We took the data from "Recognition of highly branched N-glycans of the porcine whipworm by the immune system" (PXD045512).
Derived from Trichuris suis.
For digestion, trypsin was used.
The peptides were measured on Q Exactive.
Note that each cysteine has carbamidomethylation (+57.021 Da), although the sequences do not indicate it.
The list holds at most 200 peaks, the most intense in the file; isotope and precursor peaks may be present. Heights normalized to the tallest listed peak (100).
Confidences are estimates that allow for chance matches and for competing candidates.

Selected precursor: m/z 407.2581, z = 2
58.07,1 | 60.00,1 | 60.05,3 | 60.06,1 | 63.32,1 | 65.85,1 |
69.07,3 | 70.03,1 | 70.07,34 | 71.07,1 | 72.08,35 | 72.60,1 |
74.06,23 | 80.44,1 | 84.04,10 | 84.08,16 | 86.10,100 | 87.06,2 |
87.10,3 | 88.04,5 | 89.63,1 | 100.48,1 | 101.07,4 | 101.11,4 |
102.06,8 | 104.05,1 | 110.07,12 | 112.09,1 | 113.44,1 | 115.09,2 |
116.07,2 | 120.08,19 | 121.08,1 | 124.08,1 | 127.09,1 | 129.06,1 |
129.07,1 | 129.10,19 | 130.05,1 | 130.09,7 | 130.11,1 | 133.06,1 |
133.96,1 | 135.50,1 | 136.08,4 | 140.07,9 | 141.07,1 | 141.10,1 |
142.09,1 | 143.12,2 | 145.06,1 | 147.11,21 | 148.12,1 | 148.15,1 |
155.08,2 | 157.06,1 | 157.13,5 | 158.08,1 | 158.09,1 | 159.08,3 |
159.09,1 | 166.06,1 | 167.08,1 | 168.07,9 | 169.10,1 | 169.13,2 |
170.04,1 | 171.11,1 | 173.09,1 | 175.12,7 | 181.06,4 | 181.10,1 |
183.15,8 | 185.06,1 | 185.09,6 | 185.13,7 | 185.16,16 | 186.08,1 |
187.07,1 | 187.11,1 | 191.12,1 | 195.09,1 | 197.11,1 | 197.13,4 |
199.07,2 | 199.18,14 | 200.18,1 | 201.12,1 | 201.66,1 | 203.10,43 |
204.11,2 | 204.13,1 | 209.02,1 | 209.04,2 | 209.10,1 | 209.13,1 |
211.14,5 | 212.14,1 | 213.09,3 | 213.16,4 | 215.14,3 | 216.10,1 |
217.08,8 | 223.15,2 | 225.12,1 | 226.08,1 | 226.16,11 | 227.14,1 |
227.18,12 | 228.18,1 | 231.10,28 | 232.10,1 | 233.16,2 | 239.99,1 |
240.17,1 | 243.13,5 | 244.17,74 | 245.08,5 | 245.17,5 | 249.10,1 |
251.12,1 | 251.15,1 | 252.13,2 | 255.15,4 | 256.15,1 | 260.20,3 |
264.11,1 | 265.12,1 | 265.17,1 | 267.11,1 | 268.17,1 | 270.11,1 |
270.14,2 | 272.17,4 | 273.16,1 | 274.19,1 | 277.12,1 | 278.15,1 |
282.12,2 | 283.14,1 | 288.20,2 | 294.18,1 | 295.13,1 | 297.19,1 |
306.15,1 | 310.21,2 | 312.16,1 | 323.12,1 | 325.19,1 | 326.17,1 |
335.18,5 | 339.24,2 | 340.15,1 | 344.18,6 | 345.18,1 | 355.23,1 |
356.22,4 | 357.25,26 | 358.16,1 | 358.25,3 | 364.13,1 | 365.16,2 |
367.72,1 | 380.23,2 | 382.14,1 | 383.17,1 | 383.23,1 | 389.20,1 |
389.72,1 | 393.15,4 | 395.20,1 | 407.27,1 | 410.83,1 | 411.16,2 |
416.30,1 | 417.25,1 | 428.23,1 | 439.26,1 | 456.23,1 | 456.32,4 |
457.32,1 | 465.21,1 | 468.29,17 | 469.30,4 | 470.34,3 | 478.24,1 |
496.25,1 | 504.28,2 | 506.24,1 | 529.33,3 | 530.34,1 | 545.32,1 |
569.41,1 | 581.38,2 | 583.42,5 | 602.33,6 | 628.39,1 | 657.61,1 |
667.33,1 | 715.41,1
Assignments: 147.11 y1, 244.17 y2, 357.25 y3, 470.34 y4, 583.42 y5, 231.10 b2, 344.18 b3, 129.10 y1-H2O, 130.09 y1-NH3, 226.16 y2-H2O, 227.14 y2-NH3, 339.24 y3-H2O, 213.09 b2-H2O, 326.17 b3-H2O, 439.26 b4-H2O, 74.06 a1, 203.10 a2, 183.15 int(IP-CO), 199.18 int(LI-CO), 211.14 int(IP), 215.14 int(EL-CO), 225.12 int(EL-H2O), 227.18 int(LI), 243.13 int(EL), 356.22 int(ELI), 70.07 imm. P, 84.04 imm. E-H2O, 84.08 imm. K-NH3, 86.10 imm. L/I, 101.11 imm. K, 102.06 imm. E, 71.07 imm. P iso1, 87.10 imm. L/I iso1, 130.11 y1-H2O iso1, 148.12 y1 iso1, 200.18 int(LI-CO) iso1, 204.11 a2 iso1, 228.18 int(LI) iso1, 232.10 b2 iso1, 245.17 y2 iso1, 345.18 b3 iso1, 358.25 y3 iso1
Possible identities:
#1 TELIIPK | confident
Modifications: none; Elemental formula: C38H68N8O11; Calculated mass: 812.5008 Da; Explained intensity: 59%